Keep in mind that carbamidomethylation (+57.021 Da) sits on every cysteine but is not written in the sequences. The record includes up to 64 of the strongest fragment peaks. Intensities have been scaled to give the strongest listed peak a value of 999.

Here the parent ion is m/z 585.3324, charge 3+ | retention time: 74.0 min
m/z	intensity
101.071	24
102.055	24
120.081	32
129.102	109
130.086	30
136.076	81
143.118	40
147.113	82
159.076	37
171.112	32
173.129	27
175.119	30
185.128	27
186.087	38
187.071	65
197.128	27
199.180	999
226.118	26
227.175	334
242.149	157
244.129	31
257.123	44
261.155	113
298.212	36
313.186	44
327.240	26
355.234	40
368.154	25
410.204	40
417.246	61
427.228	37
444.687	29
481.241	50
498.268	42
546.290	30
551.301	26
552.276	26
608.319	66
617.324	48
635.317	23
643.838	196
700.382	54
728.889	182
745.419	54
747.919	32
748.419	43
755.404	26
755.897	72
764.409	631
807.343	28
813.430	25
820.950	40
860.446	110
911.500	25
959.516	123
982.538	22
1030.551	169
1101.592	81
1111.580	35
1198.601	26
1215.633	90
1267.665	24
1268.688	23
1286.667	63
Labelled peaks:
102.055  immonium E
129.102  y1-H2O
130.086  y1-NH3
143.118  int. GI-CO
147.113  y1
159.076  int. EG-CO
171.112  int. GI
185.128  int. IA
186.087  int. AN
187.071  int. EG
199.180  a2
227.175  b2
242.149  int. IAG
244.129  y2-NH3
257.123  int. ANA
261.155  y2
298.212  b3
313.186  int. AGIA
327.240  a4
355.234  b4
417.246  y4
546.290  y5
551.301  y11++
608.319  y12++
617.324  y6
643.838  y13++
700.382  y14++
728.889  y15++
745.419  y7
755.404  y16-H2O++
755.897  y16-NH3++
764.409  y16++
820.950  y17++
860.446  y8
959.516  y9
1030.551  y10
1101.592  y11
1198.601  y12-NH3
1215.633  y12
1286.667  y13
Top hit: LIAGIANAAVDKAEGVNK
ID confidence: high
Modifications: none; Formula: C76H132N22O25; Monoisotopic mass: 1752.9734 Da; Mass error: +1.1 ppm; Cleavages seen: 16 of 17; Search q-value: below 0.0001; Residues whose order the peaks leave open: G15-V16

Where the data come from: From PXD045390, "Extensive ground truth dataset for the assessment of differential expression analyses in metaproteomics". Proteolytic enzyme: trypsin. Measured on Orbitrap Exploris 480 (HCD).